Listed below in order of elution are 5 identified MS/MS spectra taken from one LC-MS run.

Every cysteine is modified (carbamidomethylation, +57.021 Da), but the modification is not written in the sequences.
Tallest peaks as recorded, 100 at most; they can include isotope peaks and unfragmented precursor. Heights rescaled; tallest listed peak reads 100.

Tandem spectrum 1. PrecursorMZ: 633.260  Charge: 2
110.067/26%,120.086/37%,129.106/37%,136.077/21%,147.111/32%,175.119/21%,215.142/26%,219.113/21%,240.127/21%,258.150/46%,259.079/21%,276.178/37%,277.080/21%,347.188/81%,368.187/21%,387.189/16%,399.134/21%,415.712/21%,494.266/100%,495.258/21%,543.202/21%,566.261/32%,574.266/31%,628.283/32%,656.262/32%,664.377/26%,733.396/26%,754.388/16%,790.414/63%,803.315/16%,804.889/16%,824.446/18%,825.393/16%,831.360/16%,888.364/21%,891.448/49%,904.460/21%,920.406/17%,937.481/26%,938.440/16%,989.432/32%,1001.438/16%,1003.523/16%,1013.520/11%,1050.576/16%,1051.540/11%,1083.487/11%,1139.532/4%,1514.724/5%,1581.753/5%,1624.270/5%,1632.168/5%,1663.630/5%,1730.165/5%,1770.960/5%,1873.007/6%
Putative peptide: EM(+15.99)TGS(+79.97)GIFAEK [99%]
Elemental formula: C50H81N12O22PS; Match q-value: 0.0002
Fragment annotation:
| m/z | ion |
|---|---|
| 147.111 | y1 |
| 347.188 | y3 |
| 494.266 | y4 |
| 664.377 | y6 |
| 831.360 | y7 |
| 989.432 | y9 |
| 277.080 | b2 |
| 258.150 | y2-H2O |
| 733.396 | y7-H3PO4 |
| 790.414 | y8-H3PO4 |
| 891.448 | y9-H3PO4 |
| 259.079 | b2-H2O |

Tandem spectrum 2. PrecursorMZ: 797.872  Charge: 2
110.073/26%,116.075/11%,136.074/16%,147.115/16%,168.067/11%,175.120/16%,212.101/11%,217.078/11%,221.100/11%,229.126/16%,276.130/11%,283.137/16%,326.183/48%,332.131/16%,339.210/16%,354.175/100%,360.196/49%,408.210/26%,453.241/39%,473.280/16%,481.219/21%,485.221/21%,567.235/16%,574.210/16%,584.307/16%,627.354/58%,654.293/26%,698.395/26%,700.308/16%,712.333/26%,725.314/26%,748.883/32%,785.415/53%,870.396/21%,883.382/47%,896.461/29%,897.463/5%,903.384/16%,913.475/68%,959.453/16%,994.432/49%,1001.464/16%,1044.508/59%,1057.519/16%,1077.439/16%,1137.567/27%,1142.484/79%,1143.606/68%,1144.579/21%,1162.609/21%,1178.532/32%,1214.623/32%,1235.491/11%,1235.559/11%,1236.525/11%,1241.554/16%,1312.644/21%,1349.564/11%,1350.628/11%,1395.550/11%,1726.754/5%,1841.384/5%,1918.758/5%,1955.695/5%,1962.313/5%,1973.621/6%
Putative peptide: GGPAAVMQSAAT(+79.97)LNAR [99%]
Elemental formula: C62H108N21O24PS; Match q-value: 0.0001
Fragment annotation:
| m/z | ion |
|---|---|
| 175.120 | y1 |
| 360.196 | y3 |
| 473.280 | y4 |
| 654.293 | y5 |
| 725.314 | y6 |
| 883.382 | y8 |
| 1142.484 | y10 |
| 1241.554 | y11 |
| 212.101 | b3 |
| 283.137 | b4 |
| 354.175 | b5 |
| 453.241 | b6 |
| 712.333 | b8 |
| 870.396 | b10 |
| 1235.559 | b13 |
| 1349.564 | b14 |
| 229.126 | y2-NH3 |
| 627.354 | y6-H3PO4 |
| 698.395 | y7-H3PO4 |
| 785.415 | y8-H3PO4 |
| 913.475 | y9-H3PO4 |
| 994.432 | y9-NH3 |
| 1044.508 | y10-H3PO4 |
| 1214.623 | y12-H3PO4 |
| 1137.567 | b13-H3PO4 |
| 748.883 | precursor-H3PO4++ |

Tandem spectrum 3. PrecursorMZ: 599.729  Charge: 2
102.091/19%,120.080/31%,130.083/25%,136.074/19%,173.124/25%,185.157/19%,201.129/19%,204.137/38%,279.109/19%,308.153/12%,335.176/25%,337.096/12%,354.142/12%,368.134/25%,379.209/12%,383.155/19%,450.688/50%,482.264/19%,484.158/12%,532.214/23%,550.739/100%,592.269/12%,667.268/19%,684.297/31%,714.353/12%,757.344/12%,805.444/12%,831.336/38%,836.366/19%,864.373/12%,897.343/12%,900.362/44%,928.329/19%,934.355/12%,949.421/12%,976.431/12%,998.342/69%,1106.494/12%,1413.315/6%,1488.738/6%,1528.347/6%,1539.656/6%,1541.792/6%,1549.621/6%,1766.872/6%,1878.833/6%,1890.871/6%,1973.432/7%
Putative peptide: SLS(+79.97)M(+15.99)DSFMGK [95%]
Elemental formula: C46H76N11O20PS2; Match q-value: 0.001
Fragment annotation:
| m/z | ion |
|---|---|
| 204.137 | y2 |
| 335.176 | y3 |
| 684.297 | y6 |
| 831.336 | y7 |
| 998.342 | y8 |
| 667.268 | y6-NH3 |
| 900.362 | y8-H3PO4 |
| 450.688 | y8-H3PO4++ |
| 532.214 | b5-H3PO4 |
| 897.343 | b8-H3PO4 |
| 550.739 | precursor-H3PO4++ |
| 120.080 | Imm-F |

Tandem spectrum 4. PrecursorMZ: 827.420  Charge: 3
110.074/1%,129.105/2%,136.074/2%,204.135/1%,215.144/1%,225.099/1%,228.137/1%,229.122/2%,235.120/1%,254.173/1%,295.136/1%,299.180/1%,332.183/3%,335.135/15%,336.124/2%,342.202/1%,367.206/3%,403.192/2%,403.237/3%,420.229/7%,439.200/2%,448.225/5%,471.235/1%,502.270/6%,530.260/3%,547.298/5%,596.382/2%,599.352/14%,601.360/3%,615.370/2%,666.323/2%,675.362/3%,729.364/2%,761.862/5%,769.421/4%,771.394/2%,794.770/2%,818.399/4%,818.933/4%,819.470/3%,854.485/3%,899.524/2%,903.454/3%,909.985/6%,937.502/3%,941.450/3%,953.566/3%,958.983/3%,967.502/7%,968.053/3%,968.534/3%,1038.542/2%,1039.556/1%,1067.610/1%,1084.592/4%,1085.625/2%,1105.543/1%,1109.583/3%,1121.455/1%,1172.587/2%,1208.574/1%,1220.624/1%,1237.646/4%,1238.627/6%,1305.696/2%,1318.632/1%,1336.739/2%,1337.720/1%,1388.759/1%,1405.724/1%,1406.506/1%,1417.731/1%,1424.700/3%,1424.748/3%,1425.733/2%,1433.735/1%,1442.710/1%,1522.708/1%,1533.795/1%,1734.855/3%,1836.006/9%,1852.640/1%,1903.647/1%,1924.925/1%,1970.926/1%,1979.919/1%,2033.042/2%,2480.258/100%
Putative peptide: YGNLVQAVIPRPHPS(+79.97)GDPVAGAGK [90%]
Elemental formula: C107H171N32O34P; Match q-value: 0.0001
Fragment annotation:
| m/z | ion |
|---|---|
| 204.135 | y2 |
| 403.237 | y5 |
| 599.352 | y7 |
| 771.394 | y9 |
| 1522.708 | y15 |
| 761.862 | y15++ |
| 818.399 | y16++ |
| 1734.855 | y17 |
| 903.454 | y18++ |
| 967.502 | y19++ |
| 2033.042 | y20 |
| 335.135 | b3 |
| 448.225 | b4 |
| 547.298 | b5 |
| 941.450 | b17++ |
| 1424.748 | y15-H3PO4 |
| 769.421 | y16-H3PO4++ |
| 818.933 | y17-H3PO4++ |
| 854.485 | y18-H3PO4++ |
| 1836.006 | y19-H3PO4 |
| 958.983 | y19-NH3++ |
| 530.260 | b5-NH3 |
| 729.364 | b7-NH3 |
| 1038.542 | b10-NH3 |
| 794.770 | precursor-H3PO4+++ |
| 2480.258 | precursor |
| 110.074 | Imm-H |
| 136.074 | Imm-Y |

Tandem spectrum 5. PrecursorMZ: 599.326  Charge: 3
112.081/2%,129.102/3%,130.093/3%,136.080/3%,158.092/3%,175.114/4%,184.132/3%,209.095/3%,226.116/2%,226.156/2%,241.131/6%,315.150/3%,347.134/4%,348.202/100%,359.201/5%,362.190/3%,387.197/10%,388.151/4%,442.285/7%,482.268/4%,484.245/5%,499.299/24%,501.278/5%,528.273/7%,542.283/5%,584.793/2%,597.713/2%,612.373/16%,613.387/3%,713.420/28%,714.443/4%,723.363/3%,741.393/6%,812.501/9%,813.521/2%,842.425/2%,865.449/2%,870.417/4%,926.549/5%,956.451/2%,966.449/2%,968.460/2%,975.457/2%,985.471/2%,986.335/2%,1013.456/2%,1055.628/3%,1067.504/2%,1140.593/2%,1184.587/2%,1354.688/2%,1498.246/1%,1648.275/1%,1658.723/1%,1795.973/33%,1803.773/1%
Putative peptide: TREPKEENVTLGPAVR [99%]
Elemental formula: C76H130N24O26; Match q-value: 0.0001
Fragment annotation:
| m/z | ion |
|---|---|
| 442.285 | y4 |
| 499.299 | y5 |
| 612.373 | y6 |
| 713.420 | y7 |
| 812.501 | y8 |
| 926.549 | y9 |
| 387.197 | b3 |
| 484.245 | b4 |
| 741.393 | b6 |
| 870.417 | b7 |
| 542.283 | b9++ |
| 1184.587 | b10 |
| 1354.688 | b12 |
| 158.092 | y1-NH3 |
| 482.268 | y5-NH3 |
| 241.131 | b2-NH3 |
| 723.363 | b6-H2O |
| 362.190 | b6-H2O++ |
| 966.449 | b8-H2O |
| 359.201 | a3 |
| 226.116 | int(GPA) |

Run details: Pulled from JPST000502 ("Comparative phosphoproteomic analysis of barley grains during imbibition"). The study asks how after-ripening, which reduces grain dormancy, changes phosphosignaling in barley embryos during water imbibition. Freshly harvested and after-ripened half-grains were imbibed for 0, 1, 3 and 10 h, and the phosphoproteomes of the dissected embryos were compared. Embryos from imbibed half-grains were extracted in 8 M urea, digested with Lys-C and trypsin, and SDB-XC desalted. Phosphopeptides were enriched by HAMMOC titania tips and analysed by LC-MS/MS on a TripleTOF 5600. Sample conditions: organism: Hordeum vulgare; strain: Golden Promise; material: embryo; extract: phosphopeptide enrichment (HAMMOC, titania). Proteolysis was carried out with trypsin. The instrument in this experiment was TripleTOF 5600.